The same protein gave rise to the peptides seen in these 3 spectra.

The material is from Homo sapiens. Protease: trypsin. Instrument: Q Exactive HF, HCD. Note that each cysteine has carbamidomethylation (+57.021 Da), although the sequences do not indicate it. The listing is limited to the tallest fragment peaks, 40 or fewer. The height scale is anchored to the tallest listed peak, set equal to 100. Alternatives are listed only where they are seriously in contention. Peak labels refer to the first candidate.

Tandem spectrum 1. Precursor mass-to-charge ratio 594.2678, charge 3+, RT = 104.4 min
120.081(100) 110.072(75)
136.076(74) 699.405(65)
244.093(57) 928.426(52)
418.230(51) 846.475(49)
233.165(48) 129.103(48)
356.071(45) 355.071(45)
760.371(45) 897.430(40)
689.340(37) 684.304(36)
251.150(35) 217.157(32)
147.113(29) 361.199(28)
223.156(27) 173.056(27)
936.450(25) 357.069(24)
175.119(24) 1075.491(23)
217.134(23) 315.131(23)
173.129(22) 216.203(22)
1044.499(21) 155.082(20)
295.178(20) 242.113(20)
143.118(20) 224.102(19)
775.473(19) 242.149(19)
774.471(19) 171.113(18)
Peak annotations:
- 110.072: immonium H
- 120.081: immonium F
- 136.076: immonium Y
- 143.118: int. AV-CO
- 171.113: int. AV
- 173.056: b2
- 175.119: y1
- 242.149: int. AAV
- 244.093: b3
- 315.131: b4
- 361.199: y2
- 684.304: y11++
- 689.340: y6
- 760.371: y7
- 897.430: y8
- 1044.499: y9
Top hit: GDAAVYCFHAAAGEWR [high]
Looks chimeric with: GPSVFPLAPSSK [z=2] - y1 147.113, b2 155.082, b3 242.113, y4 418.230, y7 699.405, y8 846.475

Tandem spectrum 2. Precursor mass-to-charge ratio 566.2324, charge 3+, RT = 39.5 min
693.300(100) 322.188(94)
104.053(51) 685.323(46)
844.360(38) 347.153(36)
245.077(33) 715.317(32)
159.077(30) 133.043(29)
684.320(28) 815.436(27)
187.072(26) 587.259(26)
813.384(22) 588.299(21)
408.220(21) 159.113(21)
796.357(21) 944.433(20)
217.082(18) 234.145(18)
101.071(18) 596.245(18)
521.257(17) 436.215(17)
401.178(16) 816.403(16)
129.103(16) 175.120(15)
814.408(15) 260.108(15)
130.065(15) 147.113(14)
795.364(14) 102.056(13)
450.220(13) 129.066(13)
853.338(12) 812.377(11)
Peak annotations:
- 101.071: immonium Q
- 102.056: immonium E
- 133.043: immonium C(cam)
- 175.120: y1
- 347.153: y6++
- 401.178: b3
- 436.215: y4
- 587.259: b4
- 596.245: y5
- 693.300: y6
- 715.317: b5
- 844.360: b6
- 853.338: y7
Top hit: RDEWQECPCSSSR [high]
Looks chimeric with: DAMQYASESK [z=2] - y1 147.113, b2 187.072, y2 234.145, y4 450.220, y5 521.257, y6 684.320, y7 812.377

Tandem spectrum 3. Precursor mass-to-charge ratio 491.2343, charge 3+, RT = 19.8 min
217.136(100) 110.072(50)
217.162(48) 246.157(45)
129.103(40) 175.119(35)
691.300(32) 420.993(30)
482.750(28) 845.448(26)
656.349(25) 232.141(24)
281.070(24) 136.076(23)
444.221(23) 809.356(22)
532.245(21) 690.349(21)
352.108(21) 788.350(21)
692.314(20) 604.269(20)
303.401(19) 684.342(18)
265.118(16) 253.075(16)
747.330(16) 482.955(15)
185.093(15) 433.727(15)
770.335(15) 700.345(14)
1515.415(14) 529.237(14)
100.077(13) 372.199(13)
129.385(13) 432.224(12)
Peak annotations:
- 175.119: y1
- 246.157: y2
- 372.199: b4
- 432.224: y4
- 529.237: y5-H2O
- 604.269: y6
- 656.349: a7
- 684.342: b7
- 691.300: y7
- 692.314: y14-NH3++
- 788.350: y8
Top hit: AGSRPQSPSGDADAR [high]

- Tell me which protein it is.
  Kelch repeat and BTB domain-containing protein 11 (KBTBD11, O94819).

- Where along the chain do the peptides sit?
  AGSRPQSPSGDADAR (308-322), GDAAVYCFHAAAGEWR (323-338), RDEWQECPCSSSR (477-489).

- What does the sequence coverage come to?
  Coverage: 44 of 623 residues, 7%.